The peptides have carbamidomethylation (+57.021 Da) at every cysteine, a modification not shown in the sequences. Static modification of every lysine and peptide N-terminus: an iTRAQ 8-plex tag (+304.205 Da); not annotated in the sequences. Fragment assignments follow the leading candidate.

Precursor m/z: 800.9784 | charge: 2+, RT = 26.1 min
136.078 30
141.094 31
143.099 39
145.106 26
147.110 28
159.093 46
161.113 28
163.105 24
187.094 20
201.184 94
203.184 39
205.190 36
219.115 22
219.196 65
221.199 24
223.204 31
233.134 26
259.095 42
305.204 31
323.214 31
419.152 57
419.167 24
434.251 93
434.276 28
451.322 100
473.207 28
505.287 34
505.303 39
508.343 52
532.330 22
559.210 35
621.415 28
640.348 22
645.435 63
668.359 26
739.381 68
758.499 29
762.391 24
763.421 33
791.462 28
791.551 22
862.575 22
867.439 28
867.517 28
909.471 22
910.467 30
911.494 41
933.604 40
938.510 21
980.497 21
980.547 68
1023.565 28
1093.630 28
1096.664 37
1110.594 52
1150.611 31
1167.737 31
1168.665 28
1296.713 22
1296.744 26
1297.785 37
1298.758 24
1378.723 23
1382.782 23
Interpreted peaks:
- 451.322: y1 +K
- 508.343: y2 +G
- 621.415: y3 +L
- 862.575: y6 +AGL
- 933.604: y7 +A
- 1096.664: y8 +Y
- 434.251: b1 +E
- 505.287: b2 +A
- 668.359: b3 +Y
- 739.381: b4 +A
- 867.439: b6 +AG
- 980.547: b7 +L
- 1093.630: b8 +L
- 640.348: a3
- 136.078: imm Y
Call: EAYAAGLLGK
Posterior probability: 0.99
Mods: only the fixed ones; Calculated monoisotopic mass: 1599.9446 Da; Intensity explained: 30%; Bonds covered: 8 of 9; Protein match: NADH dehydrogenase [ubiquinone] flavoprotein 1, mitochondrial (DS421_19g659390, A0A6B9VDM5); Protein positions: 195-204; Order not fixed by the main ion series: A5-G6

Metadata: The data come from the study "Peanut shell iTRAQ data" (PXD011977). The sample under study is from Arachis hypogaea. The sample: run type: fraction series; material: shell; extract: high-pH reversed-phase peptide fraction; itraq channels: mixed treatment conditions. Digestion was done with trypsin. The measurements were made on TripleTOF 5600.